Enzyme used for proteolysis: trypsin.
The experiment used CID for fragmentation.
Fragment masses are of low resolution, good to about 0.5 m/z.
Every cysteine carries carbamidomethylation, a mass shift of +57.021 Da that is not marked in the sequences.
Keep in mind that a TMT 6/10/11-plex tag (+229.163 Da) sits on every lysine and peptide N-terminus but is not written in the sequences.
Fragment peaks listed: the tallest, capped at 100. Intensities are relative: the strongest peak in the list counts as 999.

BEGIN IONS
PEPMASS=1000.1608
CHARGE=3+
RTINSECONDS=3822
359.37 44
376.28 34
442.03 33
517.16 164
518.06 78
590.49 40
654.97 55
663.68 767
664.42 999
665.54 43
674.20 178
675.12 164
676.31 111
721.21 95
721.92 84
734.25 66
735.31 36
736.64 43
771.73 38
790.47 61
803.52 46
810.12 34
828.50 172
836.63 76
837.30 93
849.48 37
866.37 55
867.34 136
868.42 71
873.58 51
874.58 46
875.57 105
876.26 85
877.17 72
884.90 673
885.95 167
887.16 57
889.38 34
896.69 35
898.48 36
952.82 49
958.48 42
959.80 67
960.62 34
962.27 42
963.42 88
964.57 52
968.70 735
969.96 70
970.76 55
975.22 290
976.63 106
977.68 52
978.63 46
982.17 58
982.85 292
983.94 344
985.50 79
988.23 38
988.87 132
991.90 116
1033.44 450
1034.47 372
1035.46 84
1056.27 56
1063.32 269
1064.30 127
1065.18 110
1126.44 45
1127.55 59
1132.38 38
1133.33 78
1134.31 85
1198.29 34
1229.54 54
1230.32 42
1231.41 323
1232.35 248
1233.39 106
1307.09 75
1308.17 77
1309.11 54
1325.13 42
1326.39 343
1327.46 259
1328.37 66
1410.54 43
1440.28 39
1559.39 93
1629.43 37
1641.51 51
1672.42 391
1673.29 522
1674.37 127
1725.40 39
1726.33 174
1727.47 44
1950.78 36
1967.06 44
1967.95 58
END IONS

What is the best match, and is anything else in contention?
QENSSNSSPAPETNPPVPSDGTEAK
ID confidence: 0.99

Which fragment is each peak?
m/z 376.28: y1+
m/z 517.16: y8++
m/z 663.68: y11++
m/z 721.21: y12++
m/z 734.25: y5+
m/z 735.31: y5+ isotope
m/z 837.30: b14++
m/z 876.26: b15-H2O++
m/z 884.90: y15++
m/z 889.38: b6+
m/z 968.70: y17++
m/z 983.94: b17++
m/z 1033.44: y8+
m/z 1034.47: y8+ isotope
m/z 1063.32: b8+
m/z 1064.30: b8+ isotope
m/z 1229.54: y10+
m/z 1231.41: b10+
m/z 1232.35: b10+ isotope
m/z 1326.39: y11+
m/z 1327.46: y11+ isotope

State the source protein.
B-cell CLL/lymphoma 7 protein family member A (Bcl7a, Q9CXE2, Mus musculus), residues 107 to 131.

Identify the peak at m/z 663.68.
m/z 663.68 = y11++; the last 11 residues (PPVPSDGTEAK), charge 2+.